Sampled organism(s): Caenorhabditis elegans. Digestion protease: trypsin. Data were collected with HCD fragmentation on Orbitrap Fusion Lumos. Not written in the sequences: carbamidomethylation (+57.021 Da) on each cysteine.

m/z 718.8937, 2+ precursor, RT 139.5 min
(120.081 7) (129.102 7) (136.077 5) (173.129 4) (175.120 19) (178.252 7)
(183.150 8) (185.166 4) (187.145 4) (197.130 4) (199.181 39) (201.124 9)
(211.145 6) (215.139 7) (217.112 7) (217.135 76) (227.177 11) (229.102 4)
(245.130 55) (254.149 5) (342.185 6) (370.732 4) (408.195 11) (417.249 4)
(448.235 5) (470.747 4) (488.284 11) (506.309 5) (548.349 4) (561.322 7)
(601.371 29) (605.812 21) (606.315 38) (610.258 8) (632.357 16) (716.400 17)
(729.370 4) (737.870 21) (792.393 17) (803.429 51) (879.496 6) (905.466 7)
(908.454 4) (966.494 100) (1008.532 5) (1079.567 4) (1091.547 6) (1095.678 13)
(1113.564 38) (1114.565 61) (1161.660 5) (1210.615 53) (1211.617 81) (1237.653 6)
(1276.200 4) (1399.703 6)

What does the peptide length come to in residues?
The peptide is 12 residues long.

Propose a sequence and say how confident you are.
IIPFYSDLALER [99%]

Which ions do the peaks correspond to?
120.08: imm(F); 136.08: imm(Y); 175.12: y1; 183.15: int(IP-CO); 199.18: a2; 211.15: int(IP); 217.14: int(PF-CO); 227.18: b2; 245.13: int(PF); 408.20: int(PFY); 417.25: y3; 488.28: y4; 601.37: y5; 605.81: y10(2+); 610.26: int(PFYSD); 716.40: y6; 803.43: y7; 966.49: y8; 1113.56: y9; 1210.62: y10

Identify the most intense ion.
Peak m/z 966.494 -> y8: the last 8 residues (YSDLALER), charge 1+.

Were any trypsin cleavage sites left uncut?
None were missed.

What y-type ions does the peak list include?
y1, y3, y4, y5, y6, y7, y8, y9 and y10.

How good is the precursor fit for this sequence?
The m/z should be 718.8928 in theory, so the error is +1.2 ppm.